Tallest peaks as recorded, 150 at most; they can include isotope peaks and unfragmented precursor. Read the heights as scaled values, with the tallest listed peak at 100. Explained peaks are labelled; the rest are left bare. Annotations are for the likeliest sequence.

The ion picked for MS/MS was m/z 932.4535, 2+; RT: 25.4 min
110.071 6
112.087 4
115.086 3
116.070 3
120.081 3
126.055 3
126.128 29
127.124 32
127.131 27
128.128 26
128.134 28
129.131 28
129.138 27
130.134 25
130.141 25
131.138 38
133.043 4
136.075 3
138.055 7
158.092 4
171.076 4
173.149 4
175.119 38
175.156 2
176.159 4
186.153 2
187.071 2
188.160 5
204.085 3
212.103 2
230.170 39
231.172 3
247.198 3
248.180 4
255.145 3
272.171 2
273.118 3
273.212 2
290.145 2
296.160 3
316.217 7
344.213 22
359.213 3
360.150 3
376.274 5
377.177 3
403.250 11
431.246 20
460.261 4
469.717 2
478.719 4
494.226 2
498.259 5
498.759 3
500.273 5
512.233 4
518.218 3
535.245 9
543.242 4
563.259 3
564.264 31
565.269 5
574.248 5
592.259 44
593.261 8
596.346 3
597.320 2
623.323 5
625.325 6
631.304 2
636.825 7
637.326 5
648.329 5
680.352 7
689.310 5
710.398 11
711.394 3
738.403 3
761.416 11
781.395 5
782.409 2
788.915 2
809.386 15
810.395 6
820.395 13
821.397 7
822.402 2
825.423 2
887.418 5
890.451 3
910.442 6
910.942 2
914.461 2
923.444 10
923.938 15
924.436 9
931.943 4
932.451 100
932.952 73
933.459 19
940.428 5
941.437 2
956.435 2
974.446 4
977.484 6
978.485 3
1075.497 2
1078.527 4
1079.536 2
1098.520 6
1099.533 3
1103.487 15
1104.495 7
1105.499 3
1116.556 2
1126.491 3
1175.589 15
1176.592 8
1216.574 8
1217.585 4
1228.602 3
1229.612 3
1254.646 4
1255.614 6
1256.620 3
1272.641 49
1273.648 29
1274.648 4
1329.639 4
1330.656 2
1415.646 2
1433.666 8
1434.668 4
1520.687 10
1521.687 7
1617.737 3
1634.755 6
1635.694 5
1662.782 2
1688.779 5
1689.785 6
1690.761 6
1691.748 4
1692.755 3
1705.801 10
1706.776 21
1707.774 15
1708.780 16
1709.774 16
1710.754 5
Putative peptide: no peptide assigned

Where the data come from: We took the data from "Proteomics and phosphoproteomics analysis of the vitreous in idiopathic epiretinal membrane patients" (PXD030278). The sample analysed here came from Homo sapiens. Sample details: material: vitreous humor. Digest: trypsin. Measured on Orbitrap Exploris 480 (HCD).